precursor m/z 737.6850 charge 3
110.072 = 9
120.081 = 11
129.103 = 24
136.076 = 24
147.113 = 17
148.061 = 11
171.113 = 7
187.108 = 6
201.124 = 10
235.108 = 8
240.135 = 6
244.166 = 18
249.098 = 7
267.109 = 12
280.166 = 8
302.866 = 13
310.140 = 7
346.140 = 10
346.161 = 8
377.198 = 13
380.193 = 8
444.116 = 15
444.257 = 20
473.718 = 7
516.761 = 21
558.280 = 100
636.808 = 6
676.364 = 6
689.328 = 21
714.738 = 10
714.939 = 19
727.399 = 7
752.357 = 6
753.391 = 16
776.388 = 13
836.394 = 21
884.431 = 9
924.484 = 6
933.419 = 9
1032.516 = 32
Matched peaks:
y(4): 444.26
y(7): 753.39
y(7)²⁺: 377.20
y(14)²⁺: 776.39
b(2): 267.11
b(3): 380.19
y(14)-H3PO4²⁺: 727.40
b(2)-H2O: 249.10
imm H: 110.07
Likeliest peptide: EHLLS[+79.9663]PPRS[+79.9663]PALPPDPTAR (prob. 0.90)
Modified residues: phosphorylation on S5 and phosphorylation on S9
Molecular formula: C91H149N27O33P2
Monoisotopic mass: 2210.0286 Da
Backbone bonds with an ion: 5 of 18
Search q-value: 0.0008
Protein: Protein shisa-7 (SHISA7, A6NL88)
Taxon: Homo sapiens
Measured neutral mass: 2210.033 Da
Order not shown by the fragments: E1-H2, L4-S5, P6-L12, P13-D15, P16-R19

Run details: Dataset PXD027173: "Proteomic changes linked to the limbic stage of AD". Source species: Homo sapiens. The sample: material: brain tissue, entorhinal cortex; clinical group: Alzheimer's disease (Braak stage III-IV); extract: Fe(III)-IMAC phosphopeptide enrichment. Protease: trypsin. Setup: Q Exactive HF, HCD.